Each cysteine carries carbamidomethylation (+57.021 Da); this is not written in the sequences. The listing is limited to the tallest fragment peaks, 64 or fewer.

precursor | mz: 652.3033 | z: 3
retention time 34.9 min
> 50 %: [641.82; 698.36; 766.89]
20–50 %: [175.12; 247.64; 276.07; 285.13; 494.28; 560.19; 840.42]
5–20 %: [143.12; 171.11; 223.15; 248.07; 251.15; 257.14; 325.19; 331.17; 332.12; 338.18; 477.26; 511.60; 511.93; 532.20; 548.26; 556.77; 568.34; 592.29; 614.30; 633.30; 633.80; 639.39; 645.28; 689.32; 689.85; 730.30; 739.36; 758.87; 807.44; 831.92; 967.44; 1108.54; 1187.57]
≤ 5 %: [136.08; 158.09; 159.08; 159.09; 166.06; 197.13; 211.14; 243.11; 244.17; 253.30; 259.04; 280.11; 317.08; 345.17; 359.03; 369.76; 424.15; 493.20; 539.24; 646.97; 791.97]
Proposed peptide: DCFHLGIQNNFDYRR
Est. probability: 99%
Modified residues: only the fixed ones
Formula: C85H123N27O25S
Error: -1.2 ppm
Cleavages seen: 8 of 14
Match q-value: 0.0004
Annotation: 136.08 Imm-Y; 143.12 int(LG-CO); 158.09 y1-NH3; 171.11 int(LG); 175.12 y1; 223.15 int(HL-CO); 243.11 int(QN); 247.64 y3++; 248.07 a2; 251.15 int(HL); 257.14 int(FH-CO); 276.07 b2; 285.13 int(FH); 477.26 y3-NH3; 494.28 y3; 511.60 y12+++; 532.20 a4; 548.26 y8-NH3++; 556.77 y8++; 560.19 b4; 592.29 y4-NH3; 633.30 y10-NH3++; 633.80 y10-NH3++ isotope; 641.82 y10++; 689.85 y11-NH3++; 698.36 y11++; 730.30 b6; 739.36 y5-NH3; 766.89 y12++; 840.42 y13++; 967.44 y7-NH3

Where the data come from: The material is from Salmo salar. The peptides come from proteins digested with trypsin. How were the spectra acquired? On Q Exactive, using HCD.